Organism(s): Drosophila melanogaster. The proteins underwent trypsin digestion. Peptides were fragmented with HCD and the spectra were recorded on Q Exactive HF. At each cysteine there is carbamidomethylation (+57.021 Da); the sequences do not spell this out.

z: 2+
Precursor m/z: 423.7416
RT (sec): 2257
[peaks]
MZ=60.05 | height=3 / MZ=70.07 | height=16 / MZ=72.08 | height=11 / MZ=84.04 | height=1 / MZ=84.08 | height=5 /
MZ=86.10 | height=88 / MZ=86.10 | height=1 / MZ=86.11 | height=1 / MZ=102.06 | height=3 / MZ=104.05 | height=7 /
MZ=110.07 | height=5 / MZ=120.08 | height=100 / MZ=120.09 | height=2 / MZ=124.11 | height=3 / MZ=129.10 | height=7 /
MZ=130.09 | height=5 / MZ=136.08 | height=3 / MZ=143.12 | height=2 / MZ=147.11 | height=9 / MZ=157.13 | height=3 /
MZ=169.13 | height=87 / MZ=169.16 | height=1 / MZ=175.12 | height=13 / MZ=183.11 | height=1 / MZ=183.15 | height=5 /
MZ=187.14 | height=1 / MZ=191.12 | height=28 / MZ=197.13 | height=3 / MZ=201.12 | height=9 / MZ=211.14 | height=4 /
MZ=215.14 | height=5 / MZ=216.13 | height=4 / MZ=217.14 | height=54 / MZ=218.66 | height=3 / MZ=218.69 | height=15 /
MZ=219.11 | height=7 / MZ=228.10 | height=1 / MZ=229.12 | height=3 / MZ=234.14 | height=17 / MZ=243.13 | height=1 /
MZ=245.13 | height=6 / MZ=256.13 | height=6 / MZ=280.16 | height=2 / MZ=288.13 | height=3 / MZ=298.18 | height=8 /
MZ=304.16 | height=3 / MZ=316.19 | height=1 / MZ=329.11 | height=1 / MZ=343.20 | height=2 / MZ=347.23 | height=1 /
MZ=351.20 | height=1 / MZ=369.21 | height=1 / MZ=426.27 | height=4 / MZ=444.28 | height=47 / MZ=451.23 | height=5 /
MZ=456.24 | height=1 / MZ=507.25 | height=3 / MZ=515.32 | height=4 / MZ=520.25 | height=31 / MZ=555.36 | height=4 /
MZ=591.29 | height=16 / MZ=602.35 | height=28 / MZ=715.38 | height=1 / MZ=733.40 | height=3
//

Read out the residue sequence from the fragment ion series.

Neutral precursor mass: 845.469 Da, from m/z 423.7416 at charge 2+.

y series read C-terminus first; origin at water plus a proton (19.018):
y1 147.11: +128.09 = K
y2 234.14: +87.03 = S
y3 347.23: +113.09 = L/I
y4 444.28: +97.05 = P
y5 515.32: +71.04 = A
y6 602.35: +87.03 = S
y7 733.40: +131.05 = M
From the last y ion up to MH+: 113.08 = L/I

Peptide match LMSAPLSK; calc. mass 845.468 Da. Caveat: nothing in these steps tells L from I.

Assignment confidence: confident, 99%
Annotation: 60.05 Imm-S; 70.07 Imm-P; 84.08 Imm-K-NH3; 86.10 Imm-L/I; 104.05 Imm-M; 129.10 y1-H2O; 130.09 y1-NH3; 147.11 y1; 183.11 int LS-H2O; 183.15 int PL-CO; 201.12 int LS; 211.14 int PL; 216.13 y2-H2O; 217.14 a2; 234.14 y2; 245.13 b2; 256.13 int SAP; 280.16 int PLS-H2O; 298.18 int PLS; 347.23 y3; 369.21 int SAPL; 426.27 y4-H2O; 444.28 y4; 515.32 y5; 602.35 y6; 715.38 y7-H2O; 733.40 y7